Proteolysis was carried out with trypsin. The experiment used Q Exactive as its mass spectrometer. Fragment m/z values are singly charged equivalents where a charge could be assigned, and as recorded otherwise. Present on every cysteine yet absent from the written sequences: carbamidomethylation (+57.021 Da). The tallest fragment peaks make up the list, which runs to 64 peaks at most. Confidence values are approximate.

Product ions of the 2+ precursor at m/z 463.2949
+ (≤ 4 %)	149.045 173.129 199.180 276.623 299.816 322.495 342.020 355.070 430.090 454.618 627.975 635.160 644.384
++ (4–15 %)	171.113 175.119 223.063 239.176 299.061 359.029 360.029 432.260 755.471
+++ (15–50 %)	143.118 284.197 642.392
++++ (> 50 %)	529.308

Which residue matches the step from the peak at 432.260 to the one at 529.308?
Peak-to-peak difference 97.048; matches proline (P), residue mass 97.053.

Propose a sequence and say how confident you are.
1) GLILPGVTR - very high, 99%

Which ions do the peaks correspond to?
175.12 (y1 +R); 432.26 (y4 +GVT); 529.31 (y5 +P); 642.39 (y6 +L); 755.47 (y7 +I); 171.11 (b2 +GL); 284.20 (b3 +I); 143.12 (a2)

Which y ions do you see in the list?
y1, y4, y5, y6 and y7.

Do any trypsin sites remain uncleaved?
No missed sites.